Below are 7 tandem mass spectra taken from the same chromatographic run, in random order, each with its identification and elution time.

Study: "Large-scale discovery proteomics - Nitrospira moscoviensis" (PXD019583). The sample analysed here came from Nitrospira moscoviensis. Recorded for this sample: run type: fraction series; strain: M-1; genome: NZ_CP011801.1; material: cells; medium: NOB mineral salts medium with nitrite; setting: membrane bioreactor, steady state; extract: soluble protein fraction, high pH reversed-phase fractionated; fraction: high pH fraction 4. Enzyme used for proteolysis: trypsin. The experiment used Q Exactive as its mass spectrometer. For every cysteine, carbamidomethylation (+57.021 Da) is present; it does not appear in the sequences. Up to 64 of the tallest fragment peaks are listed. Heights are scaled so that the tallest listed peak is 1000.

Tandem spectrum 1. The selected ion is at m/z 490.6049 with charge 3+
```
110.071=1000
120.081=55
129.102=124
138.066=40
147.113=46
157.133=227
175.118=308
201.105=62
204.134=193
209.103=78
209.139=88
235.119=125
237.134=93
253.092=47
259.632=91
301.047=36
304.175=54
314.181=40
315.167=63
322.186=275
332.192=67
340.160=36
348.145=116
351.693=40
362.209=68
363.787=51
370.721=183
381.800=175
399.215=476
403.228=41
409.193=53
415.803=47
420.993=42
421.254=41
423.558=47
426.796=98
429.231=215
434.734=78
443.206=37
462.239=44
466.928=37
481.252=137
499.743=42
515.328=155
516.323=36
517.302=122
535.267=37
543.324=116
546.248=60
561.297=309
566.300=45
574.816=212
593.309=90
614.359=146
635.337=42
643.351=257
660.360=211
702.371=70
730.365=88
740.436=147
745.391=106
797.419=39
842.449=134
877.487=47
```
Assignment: ALHDRHPQNIIR (secure)
Assigned peaks: 110.071 = Imm-H | 157.133 = a2 | 175.118 = y1 | 235.119 = internal HP | 253.092 = internal HD | 304.175 = b3-H2O | 322.186 = b3 | 340.160 = internal PQN | 362.209 = y6-NH3++ | 370.721 = y6++ | 409.193 = internal HDR | 429.231 = y10+++ | 466.928 = y11+++ | 515.328 = y4 | 517.302 = y8++ | 535.267 = b9++ | 546.248 = internal HDRH | 566.300 = y9-NH3++ | 574.816 = y9++ | 593.309 = b5 | 643.351 = y10++ | 702.371 = a6 | 730.365 = b6 | 740.436 = y6 | 877.487 = y7
Eluted at 17.1 min

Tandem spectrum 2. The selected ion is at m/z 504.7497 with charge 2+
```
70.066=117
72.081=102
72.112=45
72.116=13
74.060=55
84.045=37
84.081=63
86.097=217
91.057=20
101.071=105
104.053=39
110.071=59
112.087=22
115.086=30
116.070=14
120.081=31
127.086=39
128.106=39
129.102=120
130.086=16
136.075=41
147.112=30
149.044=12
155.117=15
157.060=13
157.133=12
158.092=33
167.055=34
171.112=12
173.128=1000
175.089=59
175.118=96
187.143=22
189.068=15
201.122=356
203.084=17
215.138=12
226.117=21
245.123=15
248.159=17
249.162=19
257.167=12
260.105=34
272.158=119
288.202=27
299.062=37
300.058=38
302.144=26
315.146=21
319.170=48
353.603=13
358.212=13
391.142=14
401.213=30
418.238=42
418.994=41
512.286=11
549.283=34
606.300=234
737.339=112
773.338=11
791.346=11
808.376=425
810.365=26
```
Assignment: TVAMGMVGSR (secure)
Assigned peaks: 72.081 = Imm-V | 74.060 = a1 | 104.053 = Imm-M | 112.087 = Imm-R-NH3 | 158.092 = y1-NH3 | 171.112 = internal VA | 173.128 = a2 | 175.089 = internal AM-CO | 175.118 = y1 | 189.068 = internal MG | 201.122 = b2 | 203.084 = internal AM | 245.123 = y2-NH3 | 260.105 = internal AMG | 272.158 = b3 | 302.144 = y3-NH3 | 319.170 = y3 | 391.142 = internal AMGM | 401.213 = y4-NH3 | 418.238 = y4 | 549.283 = y5 | 606.300 = y6 | 737.339 = y7 | 791.346 = y8-NH3 | 808.376 = y8
Eluted at 31.0 min

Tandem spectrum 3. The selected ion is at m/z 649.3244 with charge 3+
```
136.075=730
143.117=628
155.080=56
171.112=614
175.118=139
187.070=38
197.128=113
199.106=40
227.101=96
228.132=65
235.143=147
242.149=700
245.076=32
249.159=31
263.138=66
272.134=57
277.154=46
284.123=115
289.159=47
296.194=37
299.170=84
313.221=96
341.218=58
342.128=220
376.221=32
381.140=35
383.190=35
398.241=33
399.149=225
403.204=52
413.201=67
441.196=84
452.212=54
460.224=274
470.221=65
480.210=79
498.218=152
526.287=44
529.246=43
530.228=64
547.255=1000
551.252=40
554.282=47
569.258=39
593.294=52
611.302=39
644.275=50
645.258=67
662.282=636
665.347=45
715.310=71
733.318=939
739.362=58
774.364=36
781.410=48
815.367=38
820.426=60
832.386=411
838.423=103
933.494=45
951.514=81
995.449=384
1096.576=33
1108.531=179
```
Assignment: GLAVGPEDVLYVADSGNNR (secure)
Assigned peaks: 136.075 = Imm-Y | 143.117 = a2 | 155.080 = internal GP | 171.112 = b2 | 175.118 = y1 | 187.070 = internal AD | 199.106 = internal PE-CO | 227.101 = internal PE | 228.132 = internal AVG | 235.143 = internal YV-CO | 242.149 = b3 | 245.076 = internal ED | 249.159 = internal LY-CO | 263.138 = internal YV | 272.134 = y2-NH3 | 277.154 = internal LY | 284.123 = internal GPE | 289.159 = y2 | 313.221 = a4 | 341.218 = b4 | 342.128 = internal PED | 376.221 = internal VLY | 383.190 = internal VGPE | 398.241 = b5 | 399.149 = internal GPED | 403.204 = y3 | 441.196 = internal PEDV | 460.224 = y4 | 529.246 = y5-H2O | 530.228 = y5-NH3 | 547.255 = y5 | 554.282 = internal PEDVL | 644.275 = y6-H2O | 645.258 = y6-NH3 | 662.282 = y6 | 715.310 = y7-H2O | 733.318 = y7 | 739.362 = b8 | 815.367 = y8-NH3 | 832.386 = y8 | 838.423 = b9 | 933.494 = b10-H2O | 951.514 = b10 | 995.449 = y9 | 1108.531 = y10
Eluted at 81.2 min

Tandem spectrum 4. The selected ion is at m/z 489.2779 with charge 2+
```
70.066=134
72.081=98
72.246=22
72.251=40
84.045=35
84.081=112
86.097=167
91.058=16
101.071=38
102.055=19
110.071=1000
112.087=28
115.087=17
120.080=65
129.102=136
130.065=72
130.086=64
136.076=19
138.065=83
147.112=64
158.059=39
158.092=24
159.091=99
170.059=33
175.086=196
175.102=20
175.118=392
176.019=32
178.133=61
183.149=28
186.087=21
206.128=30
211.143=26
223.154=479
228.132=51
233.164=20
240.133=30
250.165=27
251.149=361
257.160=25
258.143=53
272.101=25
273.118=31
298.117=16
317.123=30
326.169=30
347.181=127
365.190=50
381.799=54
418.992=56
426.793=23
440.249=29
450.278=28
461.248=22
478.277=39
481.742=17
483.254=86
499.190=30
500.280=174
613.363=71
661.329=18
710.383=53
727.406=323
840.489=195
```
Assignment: HLNIPIDR (secure)
Assigned peaks: 70.066 = Imm-P | 86.097 = Imm-L/I | 110.071 = Imm-H | 112.087 = Imm-R-NH3 | 158.092 = y1-NH3 | 175.118 = y1 | 183.149 = internal IP-CO | 211.143 = internal IP | 223.154 = a2 | 228.132 = internal LN | 251.149 = b2 | 273.118 = y2-NH3 | 326.169 = internal PID | 347.181 = b3-H2O | 365.190 = b3 | 450.278 = a4 | 461.248 = b4-NH3 | 478.277 = b4 | 483.254 = y4-NH3 | 500.280 = y4 | 613.363 = y5 | 710.383 = y6-NH3 | 727.406 = y6 | 840.489 = y7
Eluted at 30.3 min

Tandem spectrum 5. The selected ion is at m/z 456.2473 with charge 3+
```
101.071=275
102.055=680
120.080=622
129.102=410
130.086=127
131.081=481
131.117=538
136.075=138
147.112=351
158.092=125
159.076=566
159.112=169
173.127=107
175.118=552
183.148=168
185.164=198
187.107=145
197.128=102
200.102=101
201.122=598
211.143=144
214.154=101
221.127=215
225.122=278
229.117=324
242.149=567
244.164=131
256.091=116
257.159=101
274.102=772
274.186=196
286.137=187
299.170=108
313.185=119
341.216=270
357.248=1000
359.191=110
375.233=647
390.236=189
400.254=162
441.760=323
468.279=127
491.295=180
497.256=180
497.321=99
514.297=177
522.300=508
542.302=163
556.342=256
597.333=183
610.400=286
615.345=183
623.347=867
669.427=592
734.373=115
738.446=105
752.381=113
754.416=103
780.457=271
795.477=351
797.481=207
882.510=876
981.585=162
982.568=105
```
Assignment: KGTLNTETFTVR (secure)
Assigned peaks: 102.055 = Imm-E | 120.080 = Imm-F | 158.092 = y1-NH3 | 175.118 = y1 | 257.159 = y2-NH3 | 274.186 = y2 | 299.170 = b6-H2O++ | 375.233 = y3 | 400.254 = b4 | 514.297 = b5 | 522.300 = y4 | 597.333 = b6-H2O | 615.345 = b6 | 623.347 = y5 | 734.373 = y6-H2O
Probable co-eluting peptide: TGDIVSGQIRPPK, 3+, precursor 456.59. Ions: 147.112 = y1 | 159.076 = b2 | 244.164 = y2 | 274.102 = b3 | 341.216 = y3 | 610.400 = y5 | 795.477 = y7 | 882.510 = y8
Eluted at 32.9 min

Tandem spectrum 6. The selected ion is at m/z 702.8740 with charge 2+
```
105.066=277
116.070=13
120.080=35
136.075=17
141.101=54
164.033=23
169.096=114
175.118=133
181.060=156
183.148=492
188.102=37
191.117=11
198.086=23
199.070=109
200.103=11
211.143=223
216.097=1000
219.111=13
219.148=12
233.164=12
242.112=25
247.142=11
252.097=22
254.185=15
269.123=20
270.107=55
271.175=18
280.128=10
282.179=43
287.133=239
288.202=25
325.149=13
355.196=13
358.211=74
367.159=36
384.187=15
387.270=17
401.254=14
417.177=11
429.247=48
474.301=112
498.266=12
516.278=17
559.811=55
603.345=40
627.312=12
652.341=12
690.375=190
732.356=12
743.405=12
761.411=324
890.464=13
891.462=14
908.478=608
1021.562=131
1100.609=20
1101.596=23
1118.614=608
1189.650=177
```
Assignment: SQAPIFASESVIR (secure)
Assigned peaks: 120.080 = Imm-F | 141.101 = internal AP-CO | 169.096 = internal AP | 175.118 = y1 | 183.148 = internal PI-CO | 188.102 = a2 | 191.117 = internal FA-CO | 198.086 = b2-H2O | 199.070 = b2-NH3 | 200.103 = internal QA | 211.143 = internal PI | 216.097 = b2 | 219.111 = internal FA | 269.123 = b3-H2O | 270.107 = b3-NH3 | 271.175 = y2-NH3 | 282.179 = internal API | 287.133 = b3 | 288.202 = y2 | 358.211 = internal PIF | 367.159 = b4-NH3 | 384.187 = b4 | 387.270 = y3 | 429.247 = internal APIF | 474.301 = y4 | 516.278 = internal PIFAS | 559.811 = y10++ | 603.345 = y5 | 627.312 = b6-NH3 | 690.375 = y6 | 743.405 = y7-H2O | 761.411 = y7 | 890.464 = y8-H2O | 891.462 = y8-H2O 13C | 908.478 = y8 | 1021.562 = y9 | 1100.609 = y10-H2O | 1101.596 = y10-NH3 | 1118.614 = y10 | 1189.650 = y11
Eluted at 57.5 min

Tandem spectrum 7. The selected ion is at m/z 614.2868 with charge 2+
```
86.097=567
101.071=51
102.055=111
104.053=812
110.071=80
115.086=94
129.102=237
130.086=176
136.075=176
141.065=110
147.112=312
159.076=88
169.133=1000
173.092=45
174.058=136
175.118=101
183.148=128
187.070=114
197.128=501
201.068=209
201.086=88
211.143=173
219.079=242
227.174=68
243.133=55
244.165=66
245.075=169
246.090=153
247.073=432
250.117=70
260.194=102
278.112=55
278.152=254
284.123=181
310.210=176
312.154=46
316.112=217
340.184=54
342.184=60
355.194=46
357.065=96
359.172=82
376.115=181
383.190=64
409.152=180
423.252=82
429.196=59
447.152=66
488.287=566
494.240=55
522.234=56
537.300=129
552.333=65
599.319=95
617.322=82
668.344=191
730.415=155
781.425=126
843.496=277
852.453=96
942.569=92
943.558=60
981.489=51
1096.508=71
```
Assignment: MDEAIMNYIK (secure)
Assigned peaks: 86.097 = Imm-L/I | 102.055 = Imm-E | 104.053 = Imm-M | 129.102 = y1-H2O | 130.086 = y1-NH3 | 136.075 = Imm-Y | 147.112 = y1 | 219.079 = a2 | 247.073 = b2 | 260.194 = y2 | 316.112 = internal DEA | 359.172 = internal IMN | 376.115 = b3 | 409.152 = internal MNY | 423.252 = y3 | 429.196 = internal DEAI | 447.152 = b4 | 522.234 = internal IMNY | 537.300 = y4 | 668.344 = y5 | 781.425 = y6 | 852.453 = y7 | 981.489 = y8
Probable co-eluting peptide: ADPVLLEPIMK, 2+, precursor 613.34. Ions: 187.070 = b2 | 278.152 = y2 | 284.123 = b3 | 383.190 = b4 | 488.287 = y4 | 730.415 = y6 | 843.496 = y7 | 942.569 = y8
Eluted at 67.2 min